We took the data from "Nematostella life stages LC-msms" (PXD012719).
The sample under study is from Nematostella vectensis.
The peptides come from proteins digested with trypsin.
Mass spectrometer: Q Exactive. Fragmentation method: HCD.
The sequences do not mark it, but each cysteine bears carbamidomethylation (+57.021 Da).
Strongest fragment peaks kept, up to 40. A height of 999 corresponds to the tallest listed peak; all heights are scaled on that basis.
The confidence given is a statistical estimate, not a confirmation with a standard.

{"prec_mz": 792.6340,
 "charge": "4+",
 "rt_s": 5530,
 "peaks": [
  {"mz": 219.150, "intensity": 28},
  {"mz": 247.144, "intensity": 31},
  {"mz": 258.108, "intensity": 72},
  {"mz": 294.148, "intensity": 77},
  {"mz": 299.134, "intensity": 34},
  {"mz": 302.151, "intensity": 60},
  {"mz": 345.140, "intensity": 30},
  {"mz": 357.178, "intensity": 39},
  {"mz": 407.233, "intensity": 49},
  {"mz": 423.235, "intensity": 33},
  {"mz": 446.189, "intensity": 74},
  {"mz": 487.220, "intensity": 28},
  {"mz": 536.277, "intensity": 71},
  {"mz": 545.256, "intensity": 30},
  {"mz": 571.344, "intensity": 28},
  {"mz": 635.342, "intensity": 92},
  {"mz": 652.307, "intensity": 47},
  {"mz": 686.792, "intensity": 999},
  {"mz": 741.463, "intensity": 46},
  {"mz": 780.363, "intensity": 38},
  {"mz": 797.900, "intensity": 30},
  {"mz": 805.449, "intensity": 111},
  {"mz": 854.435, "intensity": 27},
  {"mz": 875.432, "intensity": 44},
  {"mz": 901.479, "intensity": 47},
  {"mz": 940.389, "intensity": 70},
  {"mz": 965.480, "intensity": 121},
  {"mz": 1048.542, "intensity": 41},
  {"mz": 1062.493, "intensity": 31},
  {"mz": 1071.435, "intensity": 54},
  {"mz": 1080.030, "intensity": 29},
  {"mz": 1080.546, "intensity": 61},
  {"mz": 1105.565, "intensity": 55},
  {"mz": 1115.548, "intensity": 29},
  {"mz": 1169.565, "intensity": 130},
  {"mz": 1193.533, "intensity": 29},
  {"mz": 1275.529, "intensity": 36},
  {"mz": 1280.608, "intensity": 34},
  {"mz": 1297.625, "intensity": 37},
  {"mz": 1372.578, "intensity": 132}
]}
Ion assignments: y2 = 294.15, y3 = 407.23, y4 = 536.28, y5 = 635.34, y7 = 805.45, y8 = 965.48, y10 = 1169.57, y11 = 1297.63, y14^2+ = 797.90, y19^2+ = 1080.03, y20^2+ = 1115.55, b4 = 446.19, b5 = 545.26, y5-CH4SO = 571.34, y8-CH4SO = 901.48, y9-CH4SO = 1048.54, y10-CH4SO = 1105.57, y11-NH3 = 1280.61, b3-H2O = 299.13, SQE internal = 345.14, QEV internal = 357.18
Interpretation: TSQEVFVM(+15.99)APHSKDPSIQGFCGIVEIM(+15.99)K
Match probability: 0.90
Close rivals: none in contention
PTMs: oxidation on M8 and oxidation on M27
Formula: C138H219N35O44S3
Monoisotopic mass: 3166.5137 Da
Matched intensity: 39%
Bonds covered: 13 of 27
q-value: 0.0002
Order not fixed by the main ion series: T1-E4, F6-M8, P10-D14, P15-I17, G19-F20, G22-I23, M27-K28